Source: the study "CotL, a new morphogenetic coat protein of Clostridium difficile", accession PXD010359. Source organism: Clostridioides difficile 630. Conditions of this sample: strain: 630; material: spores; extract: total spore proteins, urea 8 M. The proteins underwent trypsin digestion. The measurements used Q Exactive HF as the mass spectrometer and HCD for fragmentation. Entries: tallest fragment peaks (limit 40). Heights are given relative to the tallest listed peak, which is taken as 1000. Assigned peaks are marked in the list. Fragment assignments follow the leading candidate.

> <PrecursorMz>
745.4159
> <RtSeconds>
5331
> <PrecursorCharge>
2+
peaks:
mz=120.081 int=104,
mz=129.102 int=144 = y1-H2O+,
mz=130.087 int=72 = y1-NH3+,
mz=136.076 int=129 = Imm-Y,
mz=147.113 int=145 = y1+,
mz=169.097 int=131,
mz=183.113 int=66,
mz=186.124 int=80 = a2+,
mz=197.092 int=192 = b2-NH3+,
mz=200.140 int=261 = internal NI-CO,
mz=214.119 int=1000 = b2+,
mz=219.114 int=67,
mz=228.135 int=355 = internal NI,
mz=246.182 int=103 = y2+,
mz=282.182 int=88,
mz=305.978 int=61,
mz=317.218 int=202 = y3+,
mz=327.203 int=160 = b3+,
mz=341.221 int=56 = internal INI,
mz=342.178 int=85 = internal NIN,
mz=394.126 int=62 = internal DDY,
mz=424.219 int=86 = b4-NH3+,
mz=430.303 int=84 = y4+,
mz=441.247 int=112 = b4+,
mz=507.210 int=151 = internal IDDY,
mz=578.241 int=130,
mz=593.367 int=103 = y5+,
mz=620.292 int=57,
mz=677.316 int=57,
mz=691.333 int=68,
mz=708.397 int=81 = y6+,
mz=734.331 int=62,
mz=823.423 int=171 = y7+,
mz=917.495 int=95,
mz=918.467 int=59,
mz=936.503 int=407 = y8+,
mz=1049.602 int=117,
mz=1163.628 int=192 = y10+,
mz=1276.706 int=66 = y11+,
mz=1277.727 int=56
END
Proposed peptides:
- VNINIIDDYIAVK	0.99
PTMs: none | Calculated mass: 1488.8188 Da | Cleavages seen: 11 of 12 | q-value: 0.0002 | Protein's organism: Clostridioides difficile | Precursor neutral mass: 1488.817 Da